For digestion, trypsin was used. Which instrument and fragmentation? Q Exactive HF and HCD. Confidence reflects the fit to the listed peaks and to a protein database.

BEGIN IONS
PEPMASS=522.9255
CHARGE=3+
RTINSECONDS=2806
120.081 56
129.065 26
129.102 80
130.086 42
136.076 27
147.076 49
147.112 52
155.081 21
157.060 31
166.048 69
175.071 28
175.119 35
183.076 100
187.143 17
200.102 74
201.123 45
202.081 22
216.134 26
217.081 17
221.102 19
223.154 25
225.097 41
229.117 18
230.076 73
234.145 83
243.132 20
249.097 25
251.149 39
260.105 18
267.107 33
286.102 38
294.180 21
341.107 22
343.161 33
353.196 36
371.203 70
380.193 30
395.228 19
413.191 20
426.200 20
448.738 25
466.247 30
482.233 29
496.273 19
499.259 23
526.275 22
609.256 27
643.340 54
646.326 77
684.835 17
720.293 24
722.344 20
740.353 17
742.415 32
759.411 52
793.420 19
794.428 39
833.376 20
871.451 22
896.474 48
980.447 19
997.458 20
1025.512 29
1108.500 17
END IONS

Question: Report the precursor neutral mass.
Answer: Evaluating 3 × (m/z − 1.00728) gives 1565.755 Da.

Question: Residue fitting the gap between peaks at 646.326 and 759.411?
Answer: The gap is 113.085, which matches leucine or isoleucine (L/I), residue mass 113.084.

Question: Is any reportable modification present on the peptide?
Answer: Modifications to report: none.

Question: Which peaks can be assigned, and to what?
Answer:
147.112 y1
234.145 y2
371.203 y3
499.259 y4
646.326 y5
759.411 y6
896.474 y7
448.738 y7²⁺
1025.512 y8
200.102 b2
129.102 y1-H2O
130.086 y1-NH3
216.134 y2-H2O
353.196 y3-H2O
482.233 y4-NH3
183.076 b2-NH3
343.161 internal NDI
380.193 internal IEH
413.191 internal FQH
526.275 internal HLFQ
120.081 imm F

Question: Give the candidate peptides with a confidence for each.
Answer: AQNDIEHLFQHSK
Posterior probability: 99%
Not ruled out: -

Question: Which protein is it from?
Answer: Protein CIP2A (Cip2a, Q8BWY9), residues 705 to 717.